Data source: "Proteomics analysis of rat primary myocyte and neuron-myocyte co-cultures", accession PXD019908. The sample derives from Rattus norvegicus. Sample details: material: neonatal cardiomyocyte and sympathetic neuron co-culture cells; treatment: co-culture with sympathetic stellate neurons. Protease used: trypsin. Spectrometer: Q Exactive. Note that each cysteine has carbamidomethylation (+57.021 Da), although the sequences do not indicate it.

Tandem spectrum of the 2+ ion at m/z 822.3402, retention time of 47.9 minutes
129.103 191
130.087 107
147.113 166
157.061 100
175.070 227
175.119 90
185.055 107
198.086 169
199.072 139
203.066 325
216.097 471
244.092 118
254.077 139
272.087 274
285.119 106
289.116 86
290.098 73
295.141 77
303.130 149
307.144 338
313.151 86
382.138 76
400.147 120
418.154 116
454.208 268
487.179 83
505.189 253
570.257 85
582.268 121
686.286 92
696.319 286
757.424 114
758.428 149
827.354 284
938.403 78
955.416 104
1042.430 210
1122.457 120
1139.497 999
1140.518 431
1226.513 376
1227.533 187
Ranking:
  DSSQSPSQMNQFCK [99%]
Modifications: only the fixed ones; Chemical formula: C65H102N20O26S2; Intensity explained: 79%; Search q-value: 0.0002; From protein: Ras-related protein Rab (Rab32, A0ABK0LDU5); Organism: Rattus norvegicus; Precursor neutral mass: 1642.666 Da; Residues whose order the peaks leave open: D1-S2
Assignments:
147.113 y1+
307.144 y2+
454.208 y3+
582.268 y4+
696.319 y5+
827.354 y6+
955.416 y7+
1042.430 y8+
1139.497 y9+
570.257 y9++
1226.513 y10+
203.066 b2+
290.098 b3+
418.154 b4+
505.189 b5+
129.103 y1-H2O+
130.087 y1-NH3+
938.403 y7-NH3+
1122.457 y9-NH3+
185.055 b2-H2O+
272.087 b3-H2O+
400.147 b4-H2O+
487.179 b5-H2O+
175.070 a2+
198.086 SQ-H2O internal
216.097 SQ internal
285.119 SSQ-H2O internal
295.141 QSP-H2O internal
303.130 SSQ internal
313.151 QSP internal